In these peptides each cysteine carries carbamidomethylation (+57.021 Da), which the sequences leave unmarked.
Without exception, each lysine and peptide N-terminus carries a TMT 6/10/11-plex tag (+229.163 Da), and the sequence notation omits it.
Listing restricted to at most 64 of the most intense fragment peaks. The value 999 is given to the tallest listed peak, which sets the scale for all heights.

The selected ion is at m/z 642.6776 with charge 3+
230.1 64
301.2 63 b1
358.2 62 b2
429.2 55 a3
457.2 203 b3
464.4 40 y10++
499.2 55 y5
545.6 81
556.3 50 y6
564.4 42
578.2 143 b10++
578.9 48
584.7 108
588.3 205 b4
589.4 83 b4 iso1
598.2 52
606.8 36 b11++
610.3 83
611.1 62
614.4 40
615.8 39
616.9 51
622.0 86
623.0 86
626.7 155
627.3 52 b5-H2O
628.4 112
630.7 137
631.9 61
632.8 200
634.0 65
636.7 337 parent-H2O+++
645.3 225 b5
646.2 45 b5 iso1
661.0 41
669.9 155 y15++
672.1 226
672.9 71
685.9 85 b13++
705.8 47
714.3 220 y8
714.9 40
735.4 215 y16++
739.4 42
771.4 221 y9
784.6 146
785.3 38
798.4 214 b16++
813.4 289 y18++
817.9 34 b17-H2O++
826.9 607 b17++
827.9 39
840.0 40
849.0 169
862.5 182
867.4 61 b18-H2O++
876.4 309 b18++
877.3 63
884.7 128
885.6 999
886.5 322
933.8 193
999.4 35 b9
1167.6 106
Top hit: AGVMGPP(ox)GSRGASGPAGVR
Confidence: likely
Alternative assignments: AGVM(ox)GPPGSRGASGPAGVR, unlikely; AGVMGP(ox)PGSRGASGPAGVR, unlikely
The fragments leave the site open.
Protein's organism: Homo sapiens; Measured neutral mass: 1925.011 Da

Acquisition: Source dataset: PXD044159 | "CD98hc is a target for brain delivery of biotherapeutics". The sample was prepared from Homo sapiens. Cleaved with trypsin. Tandem mass spectra were obtained on Orbitrap Fusion by means of CID fragmentation. Fragments were measured at unit resolution, so match them within 0.5 m/z.